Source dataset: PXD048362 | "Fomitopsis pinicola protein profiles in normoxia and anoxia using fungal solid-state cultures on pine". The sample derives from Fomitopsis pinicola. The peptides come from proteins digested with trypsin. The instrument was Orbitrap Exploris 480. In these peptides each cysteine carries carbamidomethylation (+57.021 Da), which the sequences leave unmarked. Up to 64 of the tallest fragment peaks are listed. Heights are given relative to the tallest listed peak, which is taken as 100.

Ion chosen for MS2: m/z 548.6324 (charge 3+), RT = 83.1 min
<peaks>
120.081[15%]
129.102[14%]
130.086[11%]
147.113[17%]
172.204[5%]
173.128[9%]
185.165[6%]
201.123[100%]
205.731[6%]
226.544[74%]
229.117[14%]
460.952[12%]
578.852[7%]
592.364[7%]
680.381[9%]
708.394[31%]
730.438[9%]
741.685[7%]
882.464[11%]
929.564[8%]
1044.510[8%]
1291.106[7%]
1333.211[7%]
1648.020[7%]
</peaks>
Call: DLGSDGGLAKVEELLK, highly likely, 90%
Mods: none | Formula: C71H122N18O26 | Calculated monoisotopic mass: 1642.8778 Da | Precursor error: -1.5 ppm | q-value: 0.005
Annotation: {"y1 +K": 147.11, "y6": 730.44, "y8 +AK": 929.56, "y11²⁺ +GGL": 578.85, "y14²⁺ +GSD": 708.39, "b2 +DL": 229.12, "y1-H2O": 129.10, "y1-NH3": 130.09, "a2": 201.12}